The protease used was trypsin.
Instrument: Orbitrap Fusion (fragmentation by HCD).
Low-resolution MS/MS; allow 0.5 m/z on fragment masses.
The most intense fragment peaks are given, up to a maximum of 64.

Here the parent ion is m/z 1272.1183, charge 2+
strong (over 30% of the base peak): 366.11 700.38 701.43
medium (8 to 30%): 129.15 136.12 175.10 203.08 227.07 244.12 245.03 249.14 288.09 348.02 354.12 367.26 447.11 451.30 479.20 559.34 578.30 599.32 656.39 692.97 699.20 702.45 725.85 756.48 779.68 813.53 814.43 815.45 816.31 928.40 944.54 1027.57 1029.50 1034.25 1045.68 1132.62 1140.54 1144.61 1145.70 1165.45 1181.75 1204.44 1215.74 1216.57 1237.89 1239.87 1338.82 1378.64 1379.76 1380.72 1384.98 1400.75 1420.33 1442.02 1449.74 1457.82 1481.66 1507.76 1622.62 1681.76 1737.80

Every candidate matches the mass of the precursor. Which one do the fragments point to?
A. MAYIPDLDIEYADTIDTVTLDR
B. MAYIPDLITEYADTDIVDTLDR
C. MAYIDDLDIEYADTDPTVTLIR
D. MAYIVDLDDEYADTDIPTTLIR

MAYIVDLDDEYADTDIPTTLIR, candidate D.

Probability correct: 0.99
Peak labels:
y2 288.09
y6 700.38
y7 813.53
y8 928.40
y9 1029.50
y10 1144.61
y11 1215.74
y12 1378.64
y13 1507.76
y14 1622.62
y15 1737.80
b2 203.08
b3 366.11
b4 479.20
b5 578.30
b10 1165.45
b3-H2O 348.02
a4 451.30
y1 or a2 175.10
imm. Y 136.12
b3 isotope 367.26
y6 isotope 701.43
y10 isotope 1145.70
y11 isotope 1216.57
y12 isotope 1379.76